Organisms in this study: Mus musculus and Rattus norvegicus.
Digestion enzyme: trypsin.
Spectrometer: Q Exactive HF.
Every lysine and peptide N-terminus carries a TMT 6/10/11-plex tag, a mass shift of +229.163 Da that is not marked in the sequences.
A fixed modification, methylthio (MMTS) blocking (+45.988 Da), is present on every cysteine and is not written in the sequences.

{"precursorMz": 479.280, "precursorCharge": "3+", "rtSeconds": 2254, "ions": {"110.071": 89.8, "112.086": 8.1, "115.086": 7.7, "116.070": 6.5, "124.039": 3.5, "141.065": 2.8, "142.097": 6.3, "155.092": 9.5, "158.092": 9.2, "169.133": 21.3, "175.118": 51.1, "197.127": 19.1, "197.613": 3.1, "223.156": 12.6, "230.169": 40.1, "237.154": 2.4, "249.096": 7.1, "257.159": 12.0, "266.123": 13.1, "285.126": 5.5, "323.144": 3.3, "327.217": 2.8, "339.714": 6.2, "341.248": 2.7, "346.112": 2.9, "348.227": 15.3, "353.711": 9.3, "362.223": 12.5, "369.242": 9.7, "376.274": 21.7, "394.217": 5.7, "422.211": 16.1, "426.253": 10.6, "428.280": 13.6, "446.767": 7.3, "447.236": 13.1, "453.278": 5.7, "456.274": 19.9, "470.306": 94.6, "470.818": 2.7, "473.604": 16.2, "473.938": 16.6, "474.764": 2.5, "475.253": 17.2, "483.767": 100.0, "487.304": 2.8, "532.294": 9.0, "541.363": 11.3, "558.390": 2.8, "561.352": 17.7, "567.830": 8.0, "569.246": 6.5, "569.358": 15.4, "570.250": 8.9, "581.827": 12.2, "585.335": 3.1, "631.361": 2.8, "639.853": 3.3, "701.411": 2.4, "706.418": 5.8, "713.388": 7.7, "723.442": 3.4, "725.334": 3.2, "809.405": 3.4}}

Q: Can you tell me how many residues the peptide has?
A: Length: 10 residues.

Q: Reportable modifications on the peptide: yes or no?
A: Negative.

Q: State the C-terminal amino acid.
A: It is arginine (R).

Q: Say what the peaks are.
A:
* 175.118 = y1 +R
* 470.306 = y4 +PVV
* 585.335 = y5 +D
* 713.388 = y6 +Q
* 237.154 = b2²⁺ +RS
* 723.442 = b4 +LH
* 362.223 = b4²⁺
* 426.253 = b5²⁺ +Q
* 483.767 = b6²⁺ +D
* 532.294 = b7²⁺ +P
* 581.827 = b8²⁺ +V
* 631.361 = b9²⁺ +V
* 158.092 = y1-NH3
* 257.159 = y2-NH3
* 453.278 = y4-NH3
* 456.274 = b2-NH3
* 569.358 = b3-NH3
* 706.418 = b4-NH3
* 353.711 = b4-NH3²⁺
* 474.764 = b6-H2O²⁺
* 475.253 = b6-NH3²⁺
* 558.390 = a3
* 473.604 = precursor-NH3³⁺
* 169.133 = PV-CO internal
* 197.127 = PV internal
* 266.123 = HQ internal
* 110.071 = immonium H
* 112.086 = immonium R-NH3
* 230.169 = whole tag
* 473.938 = precursor-NH3³⁺+i

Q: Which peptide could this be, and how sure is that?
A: RSLHQDPVVR 0.99

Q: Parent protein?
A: Heat shock protein 105 kDa (Hsph1, Q66HA8, Rattus norvegicus), residues 773 to 782.

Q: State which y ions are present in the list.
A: y1, y4, y5 and y6.